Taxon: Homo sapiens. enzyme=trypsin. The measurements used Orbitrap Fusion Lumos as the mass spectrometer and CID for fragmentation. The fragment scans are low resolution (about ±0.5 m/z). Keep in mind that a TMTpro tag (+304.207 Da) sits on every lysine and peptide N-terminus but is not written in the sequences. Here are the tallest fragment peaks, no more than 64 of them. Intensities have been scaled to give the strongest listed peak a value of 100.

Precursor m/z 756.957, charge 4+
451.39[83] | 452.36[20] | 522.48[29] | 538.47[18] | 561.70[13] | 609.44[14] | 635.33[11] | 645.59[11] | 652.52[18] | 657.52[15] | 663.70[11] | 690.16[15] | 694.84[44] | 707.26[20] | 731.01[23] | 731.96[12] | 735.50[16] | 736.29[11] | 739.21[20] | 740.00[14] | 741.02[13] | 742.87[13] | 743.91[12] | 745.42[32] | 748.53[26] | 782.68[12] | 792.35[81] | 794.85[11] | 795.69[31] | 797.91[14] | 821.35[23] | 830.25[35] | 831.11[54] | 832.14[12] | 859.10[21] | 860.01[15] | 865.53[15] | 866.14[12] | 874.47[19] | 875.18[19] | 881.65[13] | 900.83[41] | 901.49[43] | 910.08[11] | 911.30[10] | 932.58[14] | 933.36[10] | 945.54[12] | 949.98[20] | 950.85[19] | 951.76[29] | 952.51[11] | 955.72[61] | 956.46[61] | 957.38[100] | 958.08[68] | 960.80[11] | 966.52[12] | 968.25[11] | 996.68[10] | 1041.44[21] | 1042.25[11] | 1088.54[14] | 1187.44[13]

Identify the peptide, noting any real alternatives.
1) KIFATLTRPLALFYENSK (prob. 0.95)

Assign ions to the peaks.
451.39 y1
538.47 y2
652.52 y3
1041.44 b13^2
1187.44 b15^2
830.25 b16^3
635.33 y3-NH3
694.84 y9^2 or b13^3
452.36 y1 isotope

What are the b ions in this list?
b13, b15 and b16.

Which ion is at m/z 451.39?
m/z 451.39 = y1; the last residue (K), charge 1+.